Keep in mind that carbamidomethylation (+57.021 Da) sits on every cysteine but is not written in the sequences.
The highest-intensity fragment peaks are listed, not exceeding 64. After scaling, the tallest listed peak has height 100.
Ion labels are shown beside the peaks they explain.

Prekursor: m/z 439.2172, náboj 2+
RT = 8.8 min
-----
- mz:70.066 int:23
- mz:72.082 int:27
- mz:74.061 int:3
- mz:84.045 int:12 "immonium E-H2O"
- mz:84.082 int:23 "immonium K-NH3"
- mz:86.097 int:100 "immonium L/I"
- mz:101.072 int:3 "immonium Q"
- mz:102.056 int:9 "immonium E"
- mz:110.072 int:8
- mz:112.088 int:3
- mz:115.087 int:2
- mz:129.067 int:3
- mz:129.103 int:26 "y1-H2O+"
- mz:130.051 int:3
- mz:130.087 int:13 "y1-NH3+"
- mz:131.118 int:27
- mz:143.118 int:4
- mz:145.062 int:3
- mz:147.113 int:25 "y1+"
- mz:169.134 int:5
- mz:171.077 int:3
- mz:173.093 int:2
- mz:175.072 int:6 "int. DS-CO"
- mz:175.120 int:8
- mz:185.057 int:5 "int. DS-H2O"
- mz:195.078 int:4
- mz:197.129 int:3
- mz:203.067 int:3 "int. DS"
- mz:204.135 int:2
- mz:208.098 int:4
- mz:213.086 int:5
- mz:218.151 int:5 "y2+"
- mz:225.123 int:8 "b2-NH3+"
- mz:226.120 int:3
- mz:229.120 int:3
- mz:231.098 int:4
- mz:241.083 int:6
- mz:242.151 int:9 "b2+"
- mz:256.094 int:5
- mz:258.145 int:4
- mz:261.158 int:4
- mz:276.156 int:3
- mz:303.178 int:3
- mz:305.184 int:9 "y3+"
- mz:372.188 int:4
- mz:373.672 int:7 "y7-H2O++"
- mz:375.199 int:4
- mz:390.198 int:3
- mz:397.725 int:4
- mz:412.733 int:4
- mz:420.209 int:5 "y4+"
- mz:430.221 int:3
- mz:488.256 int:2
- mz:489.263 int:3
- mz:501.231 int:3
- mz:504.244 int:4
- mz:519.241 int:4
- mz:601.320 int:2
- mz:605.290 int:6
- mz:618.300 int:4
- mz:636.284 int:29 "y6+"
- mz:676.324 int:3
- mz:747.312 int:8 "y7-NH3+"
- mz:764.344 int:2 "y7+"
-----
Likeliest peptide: LQSEDSAK
Posterior probability: 99%
Not ruled out: none found
PTMs: none; Mass error: +1.1 ppm; Backbone bonds with an ion: 6 of 7; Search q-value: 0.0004; Protein's organism: Homo sapiens; Order taken from the database: S3-E4

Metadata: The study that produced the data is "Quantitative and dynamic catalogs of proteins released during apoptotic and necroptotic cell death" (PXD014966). Source species: Homo sapiens. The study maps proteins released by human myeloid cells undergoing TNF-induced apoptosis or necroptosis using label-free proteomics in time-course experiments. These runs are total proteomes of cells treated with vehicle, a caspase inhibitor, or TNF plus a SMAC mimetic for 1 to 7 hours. Sample details: time: 1 h; method: label-free. Digestion protease: trypsin. Fragmentation method: HCD.